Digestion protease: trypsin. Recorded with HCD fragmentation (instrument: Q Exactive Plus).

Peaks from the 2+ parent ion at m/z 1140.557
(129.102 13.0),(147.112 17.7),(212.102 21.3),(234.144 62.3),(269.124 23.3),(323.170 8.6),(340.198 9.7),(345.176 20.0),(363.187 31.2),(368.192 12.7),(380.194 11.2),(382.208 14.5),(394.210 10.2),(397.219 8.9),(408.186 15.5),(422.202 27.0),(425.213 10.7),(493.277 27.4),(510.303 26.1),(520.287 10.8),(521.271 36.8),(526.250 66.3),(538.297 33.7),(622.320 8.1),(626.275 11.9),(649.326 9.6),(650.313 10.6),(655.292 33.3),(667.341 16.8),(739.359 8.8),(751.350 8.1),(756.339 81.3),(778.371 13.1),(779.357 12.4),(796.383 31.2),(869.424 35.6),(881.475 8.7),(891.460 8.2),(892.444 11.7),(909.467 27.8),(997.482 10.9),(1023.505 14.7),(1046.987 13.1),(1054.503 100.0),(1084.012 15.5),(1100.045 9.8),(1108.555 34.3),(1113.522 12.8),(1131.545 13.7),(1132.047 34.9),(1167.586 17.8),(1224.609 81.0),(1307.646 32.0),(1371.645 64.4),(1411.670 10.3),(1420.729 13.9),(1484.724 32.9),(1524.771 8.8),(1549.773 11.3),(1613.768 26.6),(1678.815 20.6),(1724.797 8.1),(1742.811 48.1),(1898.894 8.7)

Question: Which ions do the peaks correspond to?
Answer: [(129.10, "y1-H2O+"), (147.11, "y1+"), (212.10, "int. PN"), (234.14, "y2+"), (269.12, "int. GPN"), (345.18, "y3-H2O+"), (363.19, "y3+"), (368.19, "int. PNGV"), (382.21, "b4+"), (422.20, "b5-NH3+"), (510.30, "a6+"), (520.29, "b6-H2O+"), (521.27, "b6-NH3+"), (526.25, "y4+"), (538.30, "b6+"), (626.28, "int. PNGVEE"), (649.33, "b7-H2O+"), (650.31, "b7-NH3+"), (655.29, "y5+"), (667.34, "b7+"), (756.34, "y6+"), (778.37, "b8-H2O+"), (779.36, "b8-NH3+"), (796.38, "b8+"), (869.42, "y7+"), (881.48, "a9+"), (891.46, "b9-H2O+"), (892.44, "b9-NH3+"), (909.47, "b9+"), (997.48, "y8+"), (1046.99, "y19-NH3++"), (1054.50, "y9+"), (1084.01, "y20++"), (1108.56, "precursor-CH4SO++"), (1113.52, "b11+"), (1131.55, "precursor-H2O++"), (1132.05, "precursor-NH3++"), (1167.59, "y10+"), (1224.61, "y11+"), (1307.65, "y12-CH4SO+"), (1371.65, "y12+"), (1420.73, "y13-CH4SO+"), (1484.72, "y13+"), (1524.77, "b15+"), (1549.77, "y14-CH4SO+"), (1613.77, "y14+"), (1678.82, "y15-CH4SO+"), (1724.80, "y15-H2O+"), (1742.81, "y15+"), (1898.89, "y17+")]

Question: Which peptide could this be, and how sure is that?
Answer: LGPNGVEEIM(+15.99)GLGQITEYESK (0.99)

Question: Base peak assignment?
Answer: The ion observed at m/z 1054.503 is y9+. It represents the last 9 residues (GQITEYESK), charge 1+.